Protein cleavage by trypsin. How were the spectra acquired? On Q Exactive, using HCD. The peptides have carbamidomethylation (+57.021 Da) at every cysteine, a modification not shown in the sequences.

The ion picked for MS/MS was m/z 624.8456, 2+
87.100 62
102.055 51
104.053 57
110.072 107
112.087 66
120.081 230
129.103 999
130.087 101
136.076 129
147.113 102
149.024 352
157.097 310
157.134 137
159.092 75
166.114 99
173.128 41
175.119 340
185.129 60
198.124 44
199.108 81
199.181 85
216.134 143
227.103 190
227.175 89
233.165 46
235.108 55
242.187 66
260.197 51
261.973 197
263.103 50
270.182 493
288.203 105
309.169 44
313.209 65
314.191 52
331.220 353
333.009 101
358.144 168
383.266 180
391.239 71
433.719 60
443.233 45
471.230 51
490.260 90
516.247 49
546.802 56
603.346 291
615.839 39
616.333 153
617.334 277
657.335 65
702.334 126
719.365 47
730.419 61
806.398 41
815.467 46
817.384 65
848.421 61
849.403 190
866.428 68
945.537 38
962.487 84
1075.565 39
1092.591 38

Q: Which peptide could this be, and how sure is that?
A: [Carbamyl]-LLIFWSDRR [high, 90%]

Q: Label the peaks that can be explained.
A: 129.103 (a1), 270.182 (b2), 331.220 (y2), 175.119 (y1), 157.097 (b1), 120.081 (immonium F), 849.403 (y6-NH3), 383.266 (b3), 616.333 (precursor-NH3++), 702.334 (y5-NH3), 490.260 (y7++), 227.175 (int LI), 199.181 (int LI-CO), 962.487 (y7-NH3), 159.092 (immonium W), 866.428 (y6), 112.087 (immonium R-NH3), 242.187 (a2), 313.209 (y2-H2O), 848.421 (y6-H2O), 433.719 (y6++), 546.802 (y8++), 314.191 (y2-NH3), 719.365 (y5), 1075.565 (y8-NH3), 615.839 (precursor-H2O++), 1092.591 (y8)

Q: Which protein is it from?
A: Prolyl hydroxylase EGLN2 (EGLN2, Q96KS0), residues 347 to 355.

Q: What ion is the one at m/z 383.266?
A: mz=383.266; ion=b3; description=the first 3 residues (LLI), charge 1+

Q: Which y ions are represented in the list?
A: y1, y2, y5, y6, y7 and y8.

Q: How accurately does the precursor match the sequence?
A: Theoretical m/z = 624.8460, thus error = -0.7 ppm.